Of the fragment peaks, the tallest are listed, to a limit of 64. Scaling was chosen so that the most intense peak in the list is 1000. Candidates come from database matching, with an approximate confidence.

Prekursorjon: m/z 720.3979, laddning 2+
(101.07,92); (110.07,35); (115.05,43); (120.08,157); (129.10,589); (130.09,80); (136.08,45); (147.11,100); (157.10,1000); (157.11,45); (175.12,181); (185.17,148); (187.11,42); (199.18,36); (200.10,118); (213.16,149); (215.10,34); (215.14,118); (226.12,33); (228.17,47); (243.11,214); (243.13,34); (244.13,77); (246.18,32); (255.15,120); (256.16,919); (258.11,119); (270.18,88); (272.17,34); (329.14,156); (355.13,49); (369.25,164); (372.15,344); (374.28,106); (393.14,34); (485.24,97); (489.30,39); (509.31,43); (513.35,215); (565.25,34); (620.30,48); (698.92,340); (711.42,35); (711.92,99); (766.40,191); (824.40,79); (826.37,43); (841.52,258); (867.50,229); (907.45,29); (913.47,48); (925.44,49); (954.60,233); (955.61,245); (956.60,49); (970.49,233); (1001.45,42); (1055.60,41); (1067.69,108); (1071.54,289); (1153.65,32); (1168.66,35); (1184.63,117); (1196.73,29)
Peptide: (carb)-LVLTGFGGYDKVK (confident)
Molecular formula: C67H106N16O19 | Precursor error: -0.5 ppm | Explained intensity: 54% | Bond coverage: 10 of 12 | Protein: Synaptic vesicle membrane protein VAT-1 homolog (VAT1, Q99536) | Measured neutral mass: 1438.781 Da | Residues the ladder does not order: G7-Y9
Annotated peaks:
157.10  b_1
256.16  b_2
129.10  a_1
1071.54  y_10
970.49  y_9
766.40  y_7
369.25  b_3
120.08  F immonium
213.16  VL internal
185.17  VL-CO internal
215.14  LT internal
1184.63  y_11
374.28  y_3
147.11  y_1
130.09  y_1-NH3
244.13  DK internal
913.47  y_8
228.17  a_2
136.08  Y immonium
509.31  b_5-H2O
115.05  GG internal
489.30  y_4
393.14  GGYD internal
246.18  y_2

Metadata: This sample is of Homo sapiens origin. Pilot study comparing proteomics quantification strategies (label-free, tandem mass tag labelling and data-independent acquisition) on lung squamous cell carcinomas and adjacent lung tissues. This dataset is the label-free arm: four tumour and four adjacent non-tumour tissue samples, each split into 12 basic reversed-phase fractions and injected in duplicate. Experimental condition: material: lung tissue; clinical group: lung squamous cell carcinoma tumor; method: label-free LC-MS/MS, Q Exactive, basic reversed-phase fractionation; fraction: bRPLC fraction 10. Precursors were fragmented using HCD.